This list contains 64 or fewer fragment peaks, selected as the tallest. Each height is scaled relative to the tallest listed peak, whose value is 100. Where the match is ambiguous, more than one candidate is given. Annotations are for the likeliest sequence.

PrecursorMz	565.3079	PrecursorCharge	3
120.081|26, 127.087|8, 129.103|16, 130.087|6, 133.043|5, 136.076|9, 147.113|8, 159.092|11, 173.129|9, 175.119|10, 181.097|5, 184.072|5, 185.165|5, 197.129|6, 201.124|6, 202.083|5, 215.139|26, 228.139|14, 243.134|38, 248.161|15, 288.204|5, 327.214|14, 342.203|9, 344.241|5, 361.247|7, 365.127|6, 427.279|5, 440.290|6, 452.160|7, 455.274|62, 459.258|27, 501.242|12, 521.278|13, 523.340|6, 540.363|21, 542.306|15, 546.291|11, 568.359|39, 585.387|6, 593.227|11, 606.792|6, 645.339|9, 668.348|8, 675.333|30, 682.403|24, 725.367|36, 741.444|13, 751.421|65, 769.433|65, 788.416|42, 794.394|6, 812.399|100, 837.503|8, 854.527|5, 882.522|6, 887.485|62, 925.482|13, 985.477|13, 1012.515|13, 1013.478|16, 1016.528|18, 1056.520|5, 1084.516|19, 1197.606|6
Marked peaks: {"147.113": "y1 +K", "248.161": "y2 +T", "361.247": "y3 +L", "521.278": "y4 +C[+57.0215]", "668.348": "y5 +F", "725.367": "y6 +G", "812.399": "y7 +S", "925.482": "y8 +L", "1012.515": "y9 +S", "327.214": "b3 +RAV", "455.274": "b4 +Q", "228.139": "b4++", "568.359": "b5 +I", "682.403": "b6 +N", "769.433": "b7 +S", "882.522": "b8 +L", "129.103": "y1-H2O", "130.087": "y1-NH3", "794.394": "y7-H2O", "751.421": "b7-H2O", "427.279": "a4", "540.363": "a5", "741.444": "a7", "854.527": "a8", "173.129": "int. SL-CO", "184.072": "int. NS-H2O", "197.129": "int. LT-H2O", "201.124": "int. SL", "202.083": "int. NS", "215.139": "int. LT", "365.127": "int. GFC[+57.0215]", "452.160": "int. SGFC[+57.0215]", "120.081": "imm(F)", "133.043": "imm(C(cam))"}
Peptide call: RAVQINSLSGFC[+57.0215]LTK (99%)
Theoretical neutral mass: 1692.8981 Da
Cleavages seen: 12 of 14
Observed mass: 1692.902 Da
Order not fixed by the main ion series: R1-V3

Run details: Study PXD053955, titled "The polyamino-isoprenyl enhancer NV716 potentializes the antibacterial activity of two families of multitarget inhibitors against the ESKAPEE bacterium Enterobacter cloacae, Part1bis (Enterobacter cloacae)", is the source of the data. The material is from Enterobacter cloacae. The protease here was trypsin. Acquisition instrument: Q Exactive Plus. Where isotope peaks gave a fragment's charge, it was converted to its singly charged m/z.